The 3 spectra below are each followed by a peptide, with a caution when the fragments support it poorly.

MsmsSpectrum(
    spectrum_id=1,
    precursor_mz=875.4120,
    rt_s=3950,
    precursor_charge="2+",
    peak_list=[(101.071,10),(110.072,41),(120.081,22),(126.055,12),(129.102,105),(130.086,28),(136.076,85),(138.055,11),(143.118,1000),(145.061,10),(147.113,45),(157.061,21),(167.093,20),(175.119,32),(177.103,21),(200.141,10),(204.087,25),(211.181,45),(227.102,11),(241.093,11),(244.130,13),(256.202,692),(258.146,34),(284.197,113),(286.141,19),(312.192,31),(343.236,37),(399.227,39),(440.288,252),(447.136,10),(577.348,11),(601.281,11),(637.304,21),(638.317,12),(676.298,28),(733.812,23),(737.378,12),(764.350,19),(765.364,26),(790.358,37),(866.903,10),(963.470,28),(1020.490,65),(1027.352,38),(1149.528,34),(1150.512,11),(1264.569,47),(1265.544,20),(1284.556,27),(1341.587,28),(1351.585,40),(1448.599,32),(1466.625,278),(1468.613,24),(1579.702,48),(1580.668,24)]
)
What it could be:
1. [Carbamidomethyl]-IIDSDEGPEC[Carbamidomethyl]HPPVK: fair
Fragment ions: a1 = 143.118; a2 = 256.202; y13 = 1466.625; y4 = 440.288; b2 = 284.197; y1-H2O = 129.102; y9 = 1020.490; y14 = 1579.702; y11 = 1264.569; y1 = 147.113; imm(H) = 110.072; y12 = 1351.585; b3 = 399.227; y14++ = 790.358; y3 = 343.236; y10 = 1149.528; y13-H2O = 1448.599; y8 = 963.470; y12++ = 676.298; y1-NH3 = 130.086; y13++ = 733.812; y6 = 737.378; y5 = 577.348; b5 = 601.281; int(PE) = 227.102; int(DSDE) = 447.136; p-NH3++ = 866.903

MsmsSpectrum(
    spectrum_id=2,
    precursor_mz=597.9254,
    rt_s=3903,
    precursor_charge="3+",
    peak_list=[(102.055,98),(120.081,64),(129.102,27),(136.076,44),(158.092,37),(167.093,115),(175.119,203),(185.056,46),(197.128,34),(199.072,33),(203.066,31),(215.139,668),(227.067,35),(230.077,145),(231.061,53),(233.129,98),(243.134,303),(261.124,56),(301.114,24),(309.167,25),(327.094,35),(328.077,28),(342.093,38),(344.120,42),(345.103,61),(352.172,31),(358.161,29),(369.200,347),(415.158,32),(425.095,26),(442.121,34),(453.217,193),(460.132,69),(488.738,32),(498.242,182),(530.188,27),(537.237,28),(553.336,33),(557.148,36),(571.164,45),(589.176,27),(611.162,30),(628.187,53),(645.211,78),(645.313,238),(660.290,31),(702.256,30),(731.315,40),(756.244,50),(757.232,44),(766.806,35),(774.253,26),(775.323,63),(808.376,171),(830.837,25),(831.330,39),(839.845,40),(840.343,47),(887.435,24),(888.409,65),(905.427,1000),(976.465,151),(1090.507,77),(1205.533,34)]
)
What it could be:
1. IEDDNDNAPYFEH[Carbamidomethyl]R: good
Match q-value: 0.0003; Taxon: Homo sapiens
Fragment ions: y6 = 905.427; a2 = 215.139; y2 = 369.200; b2 = 243.134; y4 = 645.313; y1 = 175.119; y6++ = 453.217; y3 = 498.242; y5 = 808.376; y7 = 976.465; int(DN) = 230.077; imm(E) = 102.055; int(PY-CO) = 233.129; y8 = 1090.507; int(DDND) = 460.132; y6-NH3 = 888.409; imm(F) = 120.081; y12++ = 775.323; int(DDN) = 345.103; int(PY) = 261.124; int(DD) = 231.061; y13++ isotope = 840.343; imm(Y) = 136.076; int(NDN) = 344.120; int(PYFEH[Carbamidomethyl]) = 731.315; y13++ = 839.845; y13-NH3++ = 831.330; y1-NH3 = 158.092; y12-NH3++ = 766.806; y9 = 1205.533; int(NDNA) = 415.158; y7++ = 488.738; y2-NH3 = 352.172; int(DD-CO) = 203.066; y10++ = 660.290; b6 = 702.256; b3 = 358.161; int(PYFE) = 537.237; y13-H2O++ = 830.837; int(DNA) = 301.114

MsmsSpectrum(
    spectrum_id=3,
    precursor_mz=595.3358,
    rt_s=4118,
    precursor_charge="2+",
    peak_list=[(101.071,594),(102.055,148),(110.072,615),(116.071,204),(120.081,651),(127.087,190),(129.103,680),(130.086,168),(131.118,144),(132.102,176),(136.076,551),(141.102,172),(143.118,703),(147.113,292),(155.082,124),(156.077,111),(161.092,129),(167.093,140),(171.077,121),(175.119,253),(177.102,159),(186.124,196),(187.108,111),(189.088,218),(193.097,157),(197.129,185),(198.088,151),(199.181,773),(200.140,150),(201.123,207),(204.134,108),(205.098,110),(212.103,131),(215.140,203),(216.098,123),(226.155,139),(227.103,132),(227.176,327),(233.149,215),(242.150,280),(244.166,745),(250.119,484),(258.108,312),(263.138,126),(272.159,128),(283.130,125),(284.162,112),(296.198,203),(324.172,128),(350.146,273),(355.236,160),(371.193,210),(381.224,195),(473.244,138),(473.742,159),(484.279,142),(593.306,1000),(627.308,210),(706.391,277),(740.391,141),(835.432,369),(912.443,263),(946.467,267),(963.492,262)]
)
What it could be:
1. ILQQ[Deamidated]IPDHPK: firm
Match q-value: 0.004; Taxon: Homo sapiens
Fragment ions: y5 = 593.306; a2 = 199.181; y2 = 244.166; y1-H2O = 129.103; imm(H) = 110.072; imm(Q) = 101.071; y7 = 835.432; b2 = 227.176; y1 = 147.113; y6 = 706.391; int(PDH) = 350.146; y8-NH3 = 946.467; y8 = 963.492; int(LQQ[Deamidated]) = 371.193; y3 = 381.224; y1-NH3 = 130.086; b3 = 355.236; y8-H2O++ isotope = 473.742; b4 = 484.279; y2-H2O = 226.155; y8-H2O++ = 473.244

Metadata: Sample from Homo sapiens. Protease for the digest: trypsin. Fragmentation by HCD; spectra measured on Q Exactive.